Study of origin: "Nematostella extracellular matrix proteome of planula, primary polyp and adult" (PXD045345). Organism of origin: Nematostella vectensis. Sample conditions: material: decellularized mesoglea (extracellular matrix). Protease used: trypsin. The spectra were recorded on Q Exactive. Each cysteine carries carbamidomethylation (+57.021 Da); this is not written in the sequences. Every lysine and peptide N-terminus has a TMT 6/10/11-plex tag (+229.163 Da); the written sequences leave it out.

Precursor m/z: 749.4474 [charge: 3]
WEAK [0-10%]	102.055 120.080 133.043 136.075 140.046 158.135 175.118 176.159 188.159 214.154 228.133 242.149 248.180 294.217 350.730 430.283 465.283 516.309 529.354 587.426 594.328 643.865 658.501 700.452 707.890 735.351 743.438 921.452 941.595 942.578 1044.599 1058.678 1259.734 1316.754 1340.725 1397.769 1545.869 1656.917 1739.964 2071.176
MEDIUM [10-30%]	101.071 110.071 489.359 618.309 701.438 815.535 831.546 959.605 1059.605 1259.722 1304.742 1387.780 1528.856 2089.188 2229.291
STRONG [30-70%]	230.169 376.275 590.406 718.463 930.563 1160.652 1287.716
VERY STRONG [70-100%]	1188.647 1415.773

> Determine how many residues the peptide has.
The peptide is 13 residues long.

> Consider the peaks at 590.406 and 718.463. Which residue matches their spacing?
The spacing comes out at 128.057. That corresponds to glutamine (Q), residue mass 128.059.

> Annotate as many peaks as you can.
y_1 +K	376.275
y_2 +I	489.359
y_3 +T	590.406
y_4 +Q	718.463
y_5 +L	831.546
y_6 +Q	959.605
y_7 +V	1058.678
y_9 +EE	1316.754
b_1 +K	587.426
b_1 2+	294.217
b_3 +VE	815.535
b_4 +D	930.563
b_5 +E	1059.605
b_6 +E	1188.647
b_7 +V	1287.716
b_8 +Q	1415.773
b_9 +L	1528.856
b_10 +Q	1656.917
y_4-H2O	700.452
y_4-NH3	701.438
y_4-H2O 2+	350.730
y_6-H2O	941.595
y_6-NH3	942.578
b_8-H2O	1397.769
b_11-H2O	1739.964
a_2	658.501
a_6	1160.652
a_7	1259.722
a_8	1387.780
precursor-H2O 3+	743.438
int(QL-CO)	214.154
int(VQ)	228.133
int(QL)	242.149
imm Q	101.071
imm E	102.055
tag ion	230.169

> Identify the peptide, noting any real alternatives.
- KVEDEEVQLQTIK (prob. 99%)